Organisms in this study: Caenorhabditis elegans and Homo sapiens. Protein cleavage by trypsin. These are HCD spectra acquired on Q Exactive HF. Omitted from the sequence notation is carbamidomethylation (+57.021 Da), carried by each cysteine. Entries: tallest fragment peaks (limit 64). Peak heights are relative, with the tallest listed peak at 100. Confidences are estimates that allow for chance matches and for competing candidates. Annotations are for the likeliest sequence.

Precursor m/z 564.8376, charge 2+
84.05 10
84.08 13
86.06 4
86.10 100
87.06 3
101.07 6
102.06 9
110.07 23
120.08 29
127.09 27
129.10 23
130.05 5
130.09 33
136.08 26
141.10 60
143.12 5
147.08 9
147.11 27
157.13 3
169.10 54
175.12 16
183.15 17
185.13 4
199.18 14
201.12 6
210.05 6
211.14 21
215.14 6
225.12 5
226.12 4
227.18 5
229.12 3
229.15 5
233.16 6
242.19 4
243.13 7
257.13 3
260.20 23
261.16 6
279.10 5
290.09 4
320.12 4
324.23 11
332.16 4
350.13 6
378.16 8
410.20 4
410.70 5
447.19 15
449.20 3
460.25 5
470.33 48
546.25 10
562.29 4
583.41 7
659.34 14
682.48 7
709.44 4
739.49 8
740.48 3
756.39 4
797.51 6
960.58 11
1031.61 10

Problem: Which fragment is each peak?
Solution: y1 +K = 147.11, y2 +L = 260.20, y4 +PI = 470.33, y5 +L = 583.41, y6 +V = 682.48, y7 +D = 797.51, y8 +Y = 960.58, y9 +A = 1031.61, b2 +PA = 169.10, b3 +Y = 332.16, b4 +D = 447.19, b5 +V = 546.25, b6 +L = 659.34, b7 +P = 756.39, y1-H2O = 129.10, y1-NH3 = 130.09, y2-H2O = 242.19, a2 = 141.10, int LP-CO = 183.15, int IL-CO = 199.18, int LP = 211.14, int IL = 227.18, int YD = 279.10, int LPI = 324.23, int AYD = 350.13, int YDV = 378.16, int AYDV = 449.20, K-NH3 immonium = 84.08, L/I immonium = 86.10, Y immonium = 136.08

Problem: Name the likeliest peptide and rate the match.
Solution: PAYDVLPILK
P(correct): 0.99

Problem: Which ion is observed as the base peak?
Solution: m/z 86.10 is L/I immonium: the immonium ion of leucine or isoleucine.

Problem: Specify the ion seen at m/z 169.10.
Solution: m/z 169.10 = b2; the first 2 residues (PA), charge 1+.

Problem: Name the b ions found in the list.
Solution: b2, b3, b4, b5, b6 and b7.

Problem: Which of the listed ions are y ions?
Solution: y1, y2, y4, y5, y6, y7, y8 and y9.